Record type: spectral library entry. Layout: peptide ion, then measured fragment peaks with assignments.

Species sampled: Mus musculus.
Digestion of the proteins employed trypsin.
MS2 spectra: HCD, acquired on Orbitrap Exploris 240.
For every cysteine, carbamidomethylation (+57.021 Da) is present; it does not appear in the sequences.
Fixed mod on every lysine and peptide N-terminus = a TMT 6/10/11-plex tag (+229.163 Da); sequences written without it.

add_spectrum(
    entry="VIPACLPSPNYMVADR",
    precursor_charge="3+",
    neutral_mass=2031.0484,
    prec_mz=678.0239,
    mz=np.array([110.071,120.081,133.043,136.076,157.097,167.081,175.119,185.092,212.103,230.170,238.118,248.180,255.145,270.191,272.172,301.243,329.238,361.183,375.166,376.275,408.790,422.768,442.323,452.910,460.251,462.242,481.920,484.324,485.249,488.308,491.253,495.288,503.239,530.289,530.831,538.831,544.829,557.386,559.808,567.954,582.418,586.346,591.292,595.352,610.332,610.412,624.329,631.392,692.859,742.449,754.354,760.436,767.523,770.443,868.397,883.527,891.475,965.450,990.545,1052.482,1091.598,1105.492,1131.525,1149.536]),
    RelativeIntensity=np.array([999,388,468,93,154,76,437,135,191,316,115,93,108,82,95,90,313,75,128,137,85,93,996,79,117,198,77,97,151,184,174,123,79,118,103,190,150,137,251,170,81,124,151,191,207,575,630,200,133,218,155,163,159,541,170,114,245,356,105,130,84,79,86,630]),
    annotation=["","","immonium C(cam)","immonium Y","","","y1","","","whole tag","","","","","","a1","b1","y3","int. PNY","","","","b2","","y4","","","","","","","","","","","","","","","","a4","","y5","","","b4","","","","a5","y6","","","b5","y7","b6","","y8","","y9","","","y10-H2O","y10"]
)
Est. probability: 99%

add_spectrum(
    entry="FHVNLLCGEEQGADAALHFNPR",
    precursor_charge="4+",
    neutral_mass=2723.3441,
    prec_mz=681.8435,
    mz=np.array([110.071,133.043,159.076,175.119,187.071,200.139,214.118,218.059,228.134,230.170,240.098,241.082,243.655,244.093,255.145,257.652,258.108,272.171,293.189,297.119,307.186,315.130,335.674,340.226,341.697,347.102,350.210,363.707,364.208,369.188,377.238,386.214,398.238,406.752,420.750,426.161,454.781,463.253,463.294,476.144,477.291,486.302,514.297,533.283,557.307,584.796,585.369,613.365,640.314,650.338,670.341,727.408,783.426,812.497,840.492,854.462,925.500,953.576,1040.527,1111.563,1168.586,1279.620,1296.645,1425.687]),
    RelativeIntensity=np.array([113,64,25,42,56,44,27,62,22,37,43,27,79,24,41,106,36,122,23,25,114,25,64,30,38,120,103,28,999,26,78,78,47,135,293,36,40,23,24,40,42,48,372,195,26,34,23,118,34,27,308,169,153,39,112,137,150,72,118,55,170,39,45,27]),
    annotation=["immonium H","immonium C(cam)","int. GE-CO","y1","int. GE","int. NL-CO","int. VN","int. CG","int. NL","whole tag","int. EQ-H2O","","","int. GAD","y2-NH3","b2²⁺","int. EQ","y2","","int. EQG-H2O","b3²⁺","int. EQG","y5²⁺","","","int. CGE","","","b4²⁺","y3-NH3","b1","y3","","","b5²⁺","","","y8²⁺","","int. CGEE","b6²⁺","a2","b2","y4","b7²⁺","y11²⁺","a3","b3","y12-NH3²⁺","b9²⁺","y5","b4","y6","a5","b5","y7","y8","b6","y9","y10","y11","y12-NH3","y12","y13"]
)
Est. probability: 99%